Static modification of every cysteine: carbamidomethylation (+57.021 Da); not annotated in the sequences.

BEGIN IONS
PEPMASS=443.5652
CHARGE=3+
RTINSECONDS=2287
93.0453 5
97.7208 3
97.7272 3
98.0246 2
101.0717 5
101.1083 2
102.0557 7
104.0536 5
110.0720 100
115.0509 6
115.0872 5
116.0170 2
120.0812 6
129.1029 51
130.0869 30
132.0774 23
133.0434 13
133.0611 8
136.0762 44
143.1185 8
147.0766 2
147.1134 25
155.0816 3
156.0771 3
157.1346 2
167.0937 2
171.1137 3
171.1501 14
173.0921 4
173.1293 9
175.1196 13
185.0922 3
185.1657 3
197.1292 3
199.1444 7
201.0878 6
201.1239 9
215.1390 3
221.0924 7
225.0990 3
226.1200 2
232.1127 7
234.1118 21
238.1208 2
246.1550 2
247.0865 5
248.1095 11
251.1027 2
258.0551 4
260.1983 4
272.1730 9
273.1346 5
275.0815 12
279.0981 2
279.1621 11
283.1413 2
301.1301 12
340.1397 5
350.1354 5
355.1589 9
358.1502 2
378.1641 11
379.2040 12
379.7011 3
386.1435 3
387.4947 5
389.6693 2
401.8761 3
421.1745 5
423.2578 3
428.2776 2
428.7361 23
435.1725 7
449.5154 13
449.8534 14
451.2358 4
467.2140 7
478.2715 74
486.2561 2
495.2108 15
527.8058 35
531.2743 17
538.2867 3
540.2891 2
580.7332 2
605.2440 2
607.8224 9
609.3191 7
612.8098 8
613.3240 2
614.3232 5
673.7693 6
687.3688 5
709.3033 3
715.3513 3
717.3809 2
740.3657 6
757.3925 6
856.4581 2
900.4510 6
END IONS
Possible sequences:
#1 NCVVVAEERPR - almost certain, 99%
Calculated monoisotopic mass: 1327.6667 Da; Precursor mass error: +5.3 ppm; Share of listed intensity explained: 27%; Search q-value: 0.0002; Source protein: AMP-dependent synthetase/ligase domain-containing protein (NEMVEDRAFT_v1g146217, A7T518); Position in protein: 70-80; Residues the ladder does not order: A6-E7
Assignments: 102.0557 [imm(E)], 133.0434 [imm(C(cam))], 175.1196 [y1], 247.0865 [a2], 258.0551 [b2-NH3], 272.1730 [y2], 275.0815 [b2], 279.1621 [y4 2+], 379.2040 [y6 2+], 428.2776 [y3], 428.7361 [y7 2+], 478.2715 [y8 2+], 527.8058 [y9 2+], 540.2891 [y4-NH3], 607.8224 [y10 2+], 740.3657 [y6-NH3], 757.3925 [y6], 856.4581 [y7]
Likely co-fragmented peptide: HYGHVDCPGHADYIK, charge 4, m/z 442.95; its peaks: 147.1134 [y1], 260.1983 [y2], 301.1301 [b2], 358.1502 [b3], 495.2108 [b4], 538.2867 [y4], 709.3033 [b6]

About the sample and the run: Species: Nematostella vectensis. Sample conditions: material: whole polyps (3 females pooled); strain: North Carolina population; treatment: control (20 °C, normal conditions). enzyme=trypsin. MS2 spectra: HCD, acquired on Q Exactive.